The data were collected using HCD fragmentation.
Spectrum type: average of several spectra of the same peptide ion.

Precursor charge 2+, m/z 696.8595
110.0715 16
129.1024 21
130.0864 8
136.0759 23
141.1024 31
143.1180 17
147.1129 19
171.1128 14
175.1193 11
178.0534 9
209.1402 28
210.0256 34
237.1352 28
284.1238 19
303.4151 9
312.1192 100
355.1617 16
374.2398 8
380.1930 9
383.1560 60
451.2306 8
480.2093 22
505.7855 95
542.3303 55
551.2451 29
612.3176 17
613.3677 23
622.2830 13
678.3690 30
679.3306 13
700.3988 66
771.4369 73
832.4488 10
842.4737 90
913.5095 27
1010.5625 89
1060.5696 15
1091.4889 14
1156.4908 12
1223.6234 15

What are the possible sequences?
Q[-17.0265]EAAPAAASAPAAGVK
ID confidence: 99%
Other contenders: none close

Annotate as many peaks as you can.
  129.1024 y1-H2O
  130.0864 y1-NH3
  147.1129 y1
  284.1238 a3
  312.1192 b3
  355.1617 a4
  374.2398 y4
  383.1560 b4
  480.2093 b5
  505.7855 y12 2+
  542.3303 y6
  551.2451 b6
  613.3677 y7
  622.2830 b7
  700.3988 y8
  771.4369 y9
  842.4737 y10
  913.5095 y11
  1010.5625 y12